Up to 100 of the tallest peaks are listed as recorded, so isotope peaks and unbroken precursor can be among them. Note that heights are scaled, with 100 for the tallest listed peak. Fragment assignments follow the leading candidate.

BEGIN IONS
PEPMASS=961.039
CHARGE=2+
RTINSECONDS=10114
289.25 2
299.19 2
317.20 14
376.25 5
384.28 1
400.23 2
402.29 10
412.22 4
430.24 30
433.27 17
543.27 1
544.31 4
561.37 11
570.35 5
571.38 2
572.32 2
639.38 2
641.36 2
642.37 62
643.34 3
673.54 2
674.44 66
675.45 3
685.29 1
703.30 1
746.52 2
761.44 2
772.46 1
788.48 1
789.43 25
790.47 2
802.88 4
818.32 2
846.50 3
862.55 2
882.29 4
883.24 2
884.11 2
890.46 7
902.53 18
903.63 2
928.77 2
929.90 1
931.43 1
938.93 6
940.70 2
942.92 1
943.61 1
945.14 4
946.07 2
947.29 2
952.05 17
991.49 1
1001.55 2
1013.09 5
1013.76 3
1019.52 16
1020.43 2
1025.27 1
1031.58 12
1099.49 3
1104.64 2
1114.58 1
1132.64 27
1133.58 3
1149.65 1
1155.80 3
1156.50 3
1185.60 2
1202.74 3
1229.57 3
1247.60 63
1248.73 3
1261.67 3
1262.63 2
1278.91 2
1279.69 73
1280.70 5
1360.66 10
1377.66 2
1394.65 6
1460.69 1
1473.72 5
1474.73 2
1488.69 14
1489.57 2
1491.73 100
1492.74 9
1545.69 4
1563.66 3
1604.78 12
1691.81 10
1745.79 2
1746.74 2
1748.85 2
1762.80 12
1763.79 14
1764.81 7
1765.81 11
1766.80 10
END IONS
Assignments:
  376.25 y(1) +K[TMT6plex]
  433.27 y(2) +G
  561.37 y(3) +Q
  674.44 y(4) +L
  902.53 y(6) +LD
  1031.58 y(7) +E
  1279.69 y(9) +FT
  1394.65 y(10) +D
  1491.73 y(11) +P
  746.52 y(11)²⁺
  1604.78 y(12) +L
  802.88 y(12)²⁺
  317.20 b(1) +[TMT6plex]-S
  430.24 b(2) +L
  642.37 b(4) +PD
  890.46 b(6) +FT
  1019.52 b(7) +E
  1247.60 b(9) +LD
  1360.66 b(10) +L
  1488.69 b(11) +Q
  1545.69 b(12) +G
  544.31 y(3)-NH3
  1261.67 y(9)-H2O
  1377.66 y(10)-NH3
  1473.72 y(11)-H2O
  412.22 b(2)-H2O
  1229.57 b(9)-H2O
  289.25 a(1)
  402.29 a(2)
  789.43 b(5) or y(5)
  1132.64 y(8) or b(8)
  952.05 precursor-H2O²⁺
  643.34 b(4) isotope
  675.45 y(4) isotope
  903.63 y(6) isotope
  1020.43 b(7) isotope
  1248.73 b(9) isotope
  1280.70 y(9) isotope
  1489.57 b(11) isotope
  1492.74 y(11) isotope
Peptide call: [TMT6plex]-SLPDFTELDLQGK[TMT6plex] - 0.99
Chemical formula: C81[13C]8H143N17[15N]2O27
Theoretical neutral mass: 1920.0610 Da
Bond coverage: 10 of 12
Protein match: MHC class II regulatory factor RFX1 (RFX1, P22670)
Location: 582-594
Organism: Homo sapiens
Order not shown by the fragments: F5-T6, L8-D9

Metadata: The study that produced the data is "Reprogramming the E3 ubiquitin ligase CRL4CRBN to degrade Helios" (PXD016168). Sample species: Homo sapiens. The sample: run type: fraction series; strain: Jurkat; material: cells; health: T-cell acute lymphoblastic leukemia cell line; time: 4 hours; tmt channels: vehicle (DMSO) x3, ALV1 1 µM, ALV2 1 µM; fraction: 1. Protein cleavage by trypsin. Instrument: Orbitrap Fusion Lumos; fragmentation: CID. Fragments were measured at unit resolution, so match them within 0.5 m/z.